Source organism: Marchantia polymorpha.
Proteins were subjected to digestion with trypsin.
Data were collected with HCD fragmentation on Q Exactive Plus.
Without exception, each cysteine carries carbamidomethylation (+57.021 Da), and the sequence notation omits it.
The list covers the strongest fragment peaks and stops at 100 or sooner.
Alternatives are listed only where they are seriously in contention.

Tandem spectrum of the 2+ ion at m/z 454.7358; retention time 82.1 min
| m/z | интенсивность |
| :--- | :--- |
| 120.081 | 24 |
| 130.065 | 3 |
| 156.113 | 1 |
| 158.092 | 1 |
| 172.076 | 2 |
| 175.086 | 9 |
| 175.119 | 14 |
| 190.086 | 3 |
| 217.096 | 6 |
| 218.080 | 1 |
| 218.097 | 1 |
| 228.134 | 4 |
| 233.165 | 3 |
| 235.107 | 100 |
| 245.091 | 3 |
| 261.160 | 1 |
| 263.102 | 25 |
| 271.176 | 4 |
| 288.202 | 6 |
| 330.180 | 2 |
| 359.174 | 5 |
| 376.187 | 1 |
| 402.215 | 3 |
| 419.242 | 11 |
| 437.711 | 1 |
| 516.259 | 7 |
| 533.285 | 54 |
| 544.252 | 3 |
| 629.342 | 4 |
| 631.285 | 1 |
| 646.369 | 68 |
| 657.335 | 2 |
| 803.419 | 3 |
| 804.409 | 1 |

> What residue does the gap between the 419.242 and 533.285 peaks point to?
The interval measures 114.043 and matches asparagine (N), residue mass 114.043.

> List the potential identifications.
DFLNMIR [99%]

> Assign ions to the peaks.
[(120.081, "imm. F"), (158.092, "y1-NH3"), (175.119, "y1"), (228.134, "int LN"), (233.165, "int FL-CO"), (235.107, "a2"), (245.091, "b2-H2O"), (261.160, "int FL"), (263.102, "b2"), (271.176, "y2-NH3"), (288.202, "y2"), (359.174, "int LNM"), (376.187, "b3"), (402.215, "y3-NH3"), (419.242, "y3"), (516.259, "y4-NH3"), (533.285, "y4"), (629.342, "y5-NH3"), (646.369, "y5")]

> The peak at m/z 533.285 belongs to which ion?
Ion: y4. m/z: 533.285. Corresponds to the last 4 residues (NMIR), charge 1+.

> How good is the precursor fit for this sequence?
From the calculated m/z, 454.7366, an error of -1.7 ppm follows.